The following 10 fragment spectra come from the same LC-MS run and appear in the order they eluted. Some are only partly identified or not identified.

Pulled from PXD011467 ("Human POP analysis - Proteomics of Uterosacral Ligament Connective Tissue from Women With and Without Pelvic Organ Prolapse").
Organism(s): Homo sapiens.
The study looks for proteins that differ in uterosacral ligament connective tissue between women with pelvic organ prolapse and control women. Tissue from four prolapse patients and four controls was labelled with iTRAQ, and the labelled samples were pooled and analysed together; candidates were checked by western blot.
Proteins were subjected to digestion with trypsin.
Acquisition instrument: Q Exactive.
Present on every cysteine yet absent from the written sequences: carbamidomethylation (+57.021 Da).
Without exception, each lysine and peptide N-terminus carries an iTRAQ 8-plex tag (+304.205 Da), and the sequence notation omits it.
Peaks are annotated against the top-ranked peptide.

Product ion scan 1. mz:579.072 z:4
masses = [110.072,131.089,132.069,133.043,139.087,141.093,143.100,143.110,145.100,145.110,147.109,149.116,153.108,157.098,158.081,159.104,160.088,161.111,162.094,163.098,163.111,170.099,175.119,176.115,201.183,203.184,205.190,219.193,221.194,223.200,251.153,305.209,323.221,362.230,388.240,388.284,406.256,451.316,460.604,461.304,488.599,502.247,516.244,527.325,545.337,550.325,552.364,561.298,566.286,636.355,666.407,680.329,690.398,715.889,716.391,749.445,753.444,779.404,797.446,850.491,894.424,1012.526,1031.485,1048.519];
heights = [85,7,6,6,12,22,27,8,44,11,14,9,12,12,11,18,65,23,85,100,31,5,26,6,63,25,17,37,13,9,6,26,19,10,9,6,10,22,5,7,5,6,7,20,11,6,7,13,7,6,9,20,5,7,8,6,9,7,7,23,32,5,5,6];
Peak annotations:
y1 451.316
y2 552.364
y3 666.407
y4 753.444
y5 850.491
b1 406.256
b2 566.286
b3 680.329
b4 779.404
b5 894.424
b6 1031.485
b6 2+ 516.244
b7 3+ 488.599
imm H 110.072
imm C(cam) 133.043
intact tag 305.209
Candidates:
1. TCNVDHKPSNTK	0.99

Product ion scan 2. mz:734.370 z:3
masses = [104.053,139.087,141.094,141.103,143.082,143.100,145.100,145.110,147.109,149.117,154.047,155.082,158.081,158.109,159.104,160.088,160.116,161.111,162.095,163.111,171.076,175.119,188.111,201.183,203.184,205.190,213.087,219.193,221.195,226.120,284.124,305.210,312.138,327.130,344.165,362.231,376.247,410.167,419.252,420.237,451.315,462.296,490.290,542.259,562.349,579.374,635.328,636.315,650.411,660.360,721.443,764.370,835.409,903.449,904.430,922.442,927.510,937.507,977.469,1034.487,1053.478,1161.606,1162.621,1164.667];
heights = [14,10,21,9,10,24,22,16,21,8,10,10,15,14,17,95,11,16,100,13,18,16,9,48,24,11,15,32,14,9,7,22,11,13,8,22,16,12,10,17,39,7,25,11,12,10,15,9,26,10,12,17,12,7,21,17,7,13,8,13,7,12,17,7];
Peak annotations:
y1 451.315
y2 579.374
y3 650.411
y4 721.443
b1 420.237
b3 636.315
b4 764.370
b5 835.409
b6 922.442
b7 1053.478
y2-NH3 562.349
b6-H2O 904.430
imm M 104.053
intact tag 305.210
Candidates:
1. N(deam)TDQASMPDNTAAQK	0.70
2. NTDQ(deam)ASMPDNTAAQK	0.25
The site of the modification is ambiguous.

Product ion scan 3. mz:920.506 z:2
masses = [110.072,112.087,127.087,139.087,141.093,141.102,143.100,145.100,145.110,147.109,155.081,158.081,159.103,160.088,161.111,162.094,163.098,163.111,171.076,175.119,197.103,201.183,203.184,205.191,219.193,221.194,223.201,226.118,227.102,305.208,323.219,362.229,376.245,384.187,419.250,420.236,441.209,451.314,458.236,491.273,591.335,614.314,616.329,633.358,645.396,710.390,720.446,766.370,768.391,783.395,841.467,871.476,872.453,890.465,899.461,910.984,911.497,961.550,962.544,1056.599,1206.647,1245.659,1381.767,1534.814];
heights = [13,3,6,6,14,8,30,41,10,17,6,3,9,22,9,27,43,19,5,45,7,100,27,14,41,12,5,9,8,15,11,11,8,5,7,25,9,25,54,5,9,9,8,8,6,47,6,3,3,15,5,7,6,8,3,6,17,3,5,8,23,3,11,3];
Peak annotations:
y1 175.119
y4 458.236
y7 783.395
y9 2+ 491.273
y11 1206.647
y13 2+ 710.390
b1 420.236
b3 633.358
b7 1056.599
b10 1381.767
y3-NH3 384.187
y4-NH3 441.209
y7-NH3 766.370
b3-NH3 616.329
precursor-H2O 2+ 910.984
precursor-NH3 2+ 911.497
imm R-NH3 112.087
Candidates:
1. DGRPQVVPVEGPER picked at isotope +1	0.70
2. anything else	0.30

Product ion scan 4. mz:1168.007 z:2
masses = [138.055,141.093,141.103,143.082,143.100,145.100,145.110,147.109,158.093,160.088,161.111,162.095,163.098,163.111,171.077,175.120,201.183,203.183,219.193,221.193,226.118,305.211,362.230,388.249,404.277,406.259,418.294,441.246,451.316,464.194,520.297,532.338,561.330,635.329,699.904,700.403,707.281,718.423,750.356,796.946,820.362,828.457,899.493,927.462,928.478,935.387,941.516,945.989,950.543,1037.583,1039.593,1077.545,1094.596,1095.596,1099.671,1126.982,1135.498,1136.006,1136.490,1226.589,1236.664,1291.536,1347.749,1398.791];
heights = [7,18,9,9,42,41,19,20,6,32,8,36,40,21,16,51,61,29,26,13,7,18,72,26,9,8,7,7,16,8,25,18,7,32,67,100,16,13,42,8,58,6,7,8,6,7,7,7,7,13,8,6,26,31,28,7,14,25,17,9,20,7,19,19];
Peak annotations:
y1 175.120
y3 464.194
y5 707.281
y6 820.362
y7 935.387
b1 406.259
b2 520.297
b3 635.329
b4 750.356
y1-NH3 158.093
y10-CH4SO 1291.536
precursor-CH4SO 2+ 1135.498
intact tag 305.211
precursor-CH4SO 2+ M+1 1136.006
Candidates:
1. TNDDQTM(ox)CLDINECER picked at isotope +1	0.99

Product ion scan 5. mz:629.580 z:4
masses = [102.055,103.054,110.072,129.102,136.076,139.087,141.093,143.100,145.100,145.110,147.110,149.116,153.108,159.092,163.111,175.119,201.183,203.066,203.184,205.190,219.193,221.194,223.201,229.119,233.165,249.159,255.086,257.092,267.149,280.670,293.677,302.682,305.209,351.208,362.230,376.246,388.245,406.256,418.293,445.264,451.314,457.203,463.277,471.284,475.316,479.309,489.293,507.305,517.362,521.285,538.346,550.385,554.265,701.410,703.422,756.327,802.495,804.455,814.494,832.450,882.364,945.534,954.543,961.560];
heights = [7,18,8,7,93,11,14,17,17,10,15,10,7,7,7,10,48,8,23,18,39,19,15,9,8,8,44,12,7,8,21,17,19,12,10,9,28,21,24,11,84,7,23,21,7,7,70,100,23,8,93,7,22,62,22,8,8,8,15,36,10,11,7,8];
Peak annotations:
y1 451.314
y2 538.346
y3 2+ 351.208
y4 814.494
y5 961.560
b1 406.256
b2 507.305
b4 701.410
b5 832.450
b6 945.534
b2-H2O 489.293
a2 479.309
a5 804.455
int DS 203.066
int LD 229.119
imm Y 136.076
intact tag 305.209
Candidates:
1. TTPPMLDSDGSFFLYSK picked at isotope +1	0.99

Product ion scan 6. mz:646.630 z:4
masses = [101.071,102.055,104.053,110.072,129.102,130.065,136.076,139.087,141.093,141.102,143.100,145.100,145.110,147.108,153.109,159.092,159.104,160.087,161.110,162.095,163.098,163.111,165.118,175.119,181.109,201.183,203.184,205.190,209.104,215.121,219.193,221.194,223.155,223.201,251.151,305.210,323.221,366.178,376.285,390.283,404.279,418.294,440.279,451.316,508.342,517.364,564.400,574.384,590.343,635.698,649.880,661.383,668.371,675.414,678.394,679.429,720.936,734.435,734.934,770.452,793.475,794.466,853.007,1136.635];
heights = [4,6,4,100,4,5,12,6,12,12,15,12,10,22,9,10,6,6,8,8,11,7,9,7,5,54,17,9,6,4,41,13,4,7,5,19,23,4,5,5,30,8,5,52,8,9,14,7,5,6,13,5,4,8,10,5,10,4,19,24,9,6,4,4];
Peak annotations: no assignments
Candidates: none found

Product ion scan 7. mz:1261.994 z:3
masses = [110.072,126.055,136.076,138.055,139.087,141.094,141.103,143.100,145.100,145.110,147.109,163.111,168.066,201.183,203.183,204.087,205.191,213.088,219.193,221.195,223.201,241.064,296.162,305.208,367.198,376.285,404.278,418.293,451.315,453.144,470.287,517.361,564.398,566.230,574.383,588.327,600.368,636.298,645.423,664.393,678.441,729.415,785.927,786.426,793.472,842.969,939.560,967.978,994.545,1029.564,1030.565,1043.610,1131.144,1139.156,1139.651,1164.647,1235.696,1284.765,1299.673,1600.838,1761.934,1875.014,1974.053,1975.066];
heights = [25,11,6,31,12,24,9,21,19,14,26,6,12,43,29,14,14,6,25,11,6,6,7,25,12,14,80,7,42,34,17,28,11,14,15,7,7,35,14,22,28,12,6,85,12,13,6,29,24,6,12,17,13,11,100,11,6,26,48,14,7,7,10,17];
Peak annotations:
y5 588.327
y12 1299.673
y19 2+ 967.978
b3 939.560
b3 2+ 470.287
b5 2+ 600.368
b6 2+ 664.393
b8 2+ 786.426
b9 2+ 842.969
imm Y 136.076
Candidates:
1. KSDLFQEDLYPPTAGPDPALTAEEWLGGR picked at isotope +2	0.90

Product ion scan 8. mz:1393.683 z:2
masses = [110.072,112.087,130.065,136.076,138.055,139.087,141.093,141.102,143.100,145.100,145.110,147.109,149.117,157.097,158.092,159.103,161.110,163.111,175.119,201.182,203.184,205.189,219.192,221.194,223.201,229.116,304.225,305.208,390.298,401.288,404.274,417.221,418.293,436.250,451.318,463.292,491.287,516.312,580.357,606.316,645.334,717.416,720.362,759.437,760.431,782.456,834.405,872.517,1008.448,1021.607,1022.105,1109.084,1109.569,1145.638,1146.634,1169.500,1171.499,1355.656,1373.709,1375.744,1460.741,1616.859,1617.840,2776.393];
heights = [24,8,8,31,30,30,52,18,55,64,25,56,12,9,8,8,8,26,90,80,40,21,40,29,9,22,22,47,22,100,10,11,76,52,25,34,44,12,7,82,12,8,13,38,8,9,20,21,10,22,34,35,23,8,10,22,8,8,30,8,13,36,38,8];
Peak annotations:
y1 175.119
y3 401.288
y4 516.312
y7 759.437
y8 872.517
y10 1145.638
y12 1373.709
y13 1460.741
y15 1616.859
b1 491.287
b2 606.316
b3 720.362
b4 834.405
b7 1169.500
y1-NH3 158.092
a1 463.292
imm R-NH3 112.087
imm Y 136.076
y10 M+1 1146.634
Candidates:
1. WDNNYGDGVSPMSWIGSVDILR picked at isotope +1	0.99

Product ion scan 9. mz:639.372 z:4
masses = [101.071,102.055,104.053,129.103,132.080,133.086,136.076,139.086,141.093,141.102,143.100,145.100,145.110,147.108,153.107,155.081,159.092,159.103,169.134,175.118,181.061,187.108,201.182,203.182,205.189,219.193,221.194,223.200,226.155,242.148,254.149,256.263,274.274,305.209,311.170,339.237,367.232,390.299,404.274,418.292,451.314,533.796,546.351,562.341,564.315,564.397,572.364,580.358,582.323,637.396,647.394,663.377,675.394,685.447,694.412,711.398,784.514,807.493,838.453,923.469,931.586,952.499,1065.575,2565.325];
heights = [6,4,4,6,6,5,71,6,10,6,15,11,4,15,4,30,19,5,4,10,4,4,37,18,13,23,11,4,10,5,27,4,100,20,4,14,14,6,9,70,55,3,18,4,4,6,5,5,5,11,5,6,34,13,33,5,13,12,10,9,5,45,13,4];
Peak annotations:
y1 451.314
y2 637.396
y3 694.412
y4 807.493
b1 418.292
b2 546.351
b3 675.394
b4 838.453
b5 952.499
b6 1065.575
a1 390.299
a3 647.394
int PG 155.081
int SV 187.108
int IQ 242.148
int PGV 254.149
int IPGV 367.232
int PGVIQS 582.323
imm Q 101.071
imm E 102.055
imm Y 136.076
imm W 159.092
intact tag 305.209
Candidates:
1. LQEYNIPGVIQSVIGWK picked at isotope +2	0.98

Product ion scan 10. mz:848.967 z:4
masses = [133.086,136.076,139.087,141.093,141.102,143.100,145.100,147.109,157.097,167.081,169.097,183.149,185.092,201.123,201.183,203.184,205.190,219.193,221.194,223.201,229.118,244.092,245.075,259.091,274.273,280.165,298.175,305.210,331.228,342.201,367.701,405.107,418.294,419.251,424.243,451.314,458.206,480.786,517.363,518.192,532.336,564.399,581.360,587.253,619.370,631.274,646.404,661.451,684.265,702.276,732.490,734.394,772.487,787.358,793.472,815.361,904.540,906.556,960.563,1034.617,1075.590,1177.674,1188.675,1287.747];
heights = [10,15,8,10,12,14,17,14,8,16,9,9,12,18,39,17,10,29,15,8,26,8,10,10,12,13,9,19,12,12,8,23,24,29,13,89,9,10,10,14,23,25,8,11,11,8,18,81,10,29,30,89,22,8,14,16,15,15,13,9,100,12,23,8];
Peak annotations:
y1 451.314
y2 564.399
y3 661.451
y3 2+ 331.228
y5 904.540
y8 1177.674
b1 419.251
b2 532.336
b3 619.370
b4 734.394
b6 960.563
b7 1075.590
b8 1188.675
b9 1287.747
y4-NH3 772.487
int PS-CO 157.097
int PS-H2O 167.081
int PS 185.092
int LS 201.123
int DL 229.118
int DQ 244.092
int ED 245.075
int PSL-H2O 280.165
int PSL 298.175
int DLI 342.201
int CED 405.107
int PSLC 458.206
int LCED 518.192
int PSLCED 702.276
intact tag 305.210
Candidates:
1. NLSDLIDLVPSLCEDLLSSVDQPLK picked at isotope +1	0.99